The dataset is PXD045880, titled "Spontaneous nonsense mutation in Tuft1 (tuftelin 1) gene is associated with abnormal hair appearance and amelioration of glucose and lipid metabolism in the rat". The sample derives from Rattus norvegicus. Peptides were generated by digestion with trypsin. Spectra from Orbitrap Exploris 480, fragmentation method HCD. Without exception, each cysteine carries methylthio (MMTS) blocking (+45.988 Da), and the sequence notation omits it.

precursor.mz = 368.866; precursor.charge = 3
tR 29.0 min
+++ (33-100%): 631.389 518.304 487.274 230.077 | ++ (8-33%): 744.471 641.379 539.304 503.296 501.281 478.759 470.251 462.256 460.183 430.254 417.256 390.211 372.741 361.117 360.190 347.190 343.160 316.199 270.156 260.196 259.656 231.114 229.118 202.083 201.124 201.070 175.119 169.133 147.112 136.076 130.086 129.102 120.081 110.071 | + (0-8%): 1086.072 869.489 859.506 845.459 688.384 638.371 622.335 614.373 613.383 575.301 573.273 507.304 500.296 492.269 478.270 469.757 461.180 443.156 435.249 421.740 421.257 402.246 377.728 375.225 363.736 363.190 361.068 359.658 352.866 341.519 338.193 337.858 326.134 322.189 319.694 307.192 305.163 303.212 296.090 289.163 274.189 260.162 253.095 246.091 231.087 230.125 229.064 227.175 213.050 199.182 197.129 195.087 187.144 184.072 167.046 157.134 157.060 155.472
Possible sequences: {"MNDLLTNRK": "99%"}
Modifications: none; Elemental formula: C45H81N15O15S; Matched intensity: 56%; Stretches of unproven order: none
Fragment ions:
| m/z | ion |
|---|---|
| 147.112 | y1 +K |
| 303.212 | y2 +R |
| 417.256 | y3 +N |
| 518.304 | y4 +T |
| 259.656 | y4(2+) |
| 631.389 | y5 +L |
| 316.199 | y5(2+) |
| 744.471 | y6 +L |
| 372.741 | y6(2+) |
| 859.506 | y7 +D |
| 430.254 | y7(2+) |
| 487.274 | y8(2+) +N |
| 246.091 | b2 +MN |
| 361.117 | b3 +D |
| 129.102 | y1-H2O |
| 130.086 | y1-NH3 |
| 500.296 | y4-H2O |
| 501.281 | y4-NH3 |
| 613.383 | y5-H2O |
| 307.192 | y5-H2O(2+) |
| 363.736 | y6-H2O(2+) |
| 421.740 | y7-NH3(2+) |
| 478.270 | y8-H2O(2+) |
| 478.759 | y8-NH3(2+) |
| 229.064 | b2-NH3 |
| 363.190 | p-NH3(3+) |
| 199.182 | int(LL-CO) |
| 201.124 | int(DL-CO) |
| 202.083 | int(ND-CO) |
| 227.175 | int(LL) |
| 229.118 | int(DL) |
| 230.077 | int(ND) |
| 343.160 | int(NDL) |